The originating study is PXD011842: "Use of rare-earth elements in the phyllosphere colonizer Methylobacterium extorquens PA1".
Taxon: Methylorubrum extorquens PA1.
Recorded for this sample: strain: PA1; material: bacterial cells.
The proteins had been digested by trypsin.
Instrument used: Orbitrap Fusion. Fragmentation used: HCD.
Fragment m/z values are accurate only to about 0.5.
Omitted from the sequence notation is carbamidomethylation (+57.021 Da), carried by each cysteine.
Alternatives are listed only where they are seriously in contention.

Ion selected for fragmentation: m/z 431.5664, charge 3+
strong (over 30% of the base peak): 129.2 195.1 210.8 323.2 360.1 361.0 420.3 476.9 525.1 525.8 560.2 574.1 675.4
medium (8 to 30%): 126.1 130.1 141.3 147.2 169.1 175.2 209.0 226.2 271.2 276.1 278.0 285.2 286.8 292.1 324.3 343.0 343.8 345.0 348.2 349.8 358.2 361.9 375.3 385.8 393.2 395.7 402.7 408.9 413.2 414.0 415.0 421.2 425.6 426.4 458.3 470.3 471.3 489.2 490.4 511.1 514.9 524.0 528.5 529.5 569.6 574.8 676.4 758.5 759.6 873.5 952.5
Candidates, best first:
1) KPPPPTDAENVK (99%)
PTMs: none
Formula: C57H93N15O19
Cleavages seen: 8 of 11
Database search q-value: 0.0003
Stretches of unproven order: K1-P2, P5-T6, N10-V11
Identified fragments:
- 147.2: y1
- 360.1: y3
- 489.2: y4
- 560.2: y5
- 675.4: y6
- 873.5: y8
- 226.2: b2
- 323.2: b3
- 420.3: b4
- 210.8: b4(2+)
- 402.7: b8(2+)
- 574.1: b11(2+)
- 129.2: y1-18
- 358.2: b7-18(2+)
- 458.3: b9-18(2+)
- 421.2: b4 M+1
- 676.4: y6 M+1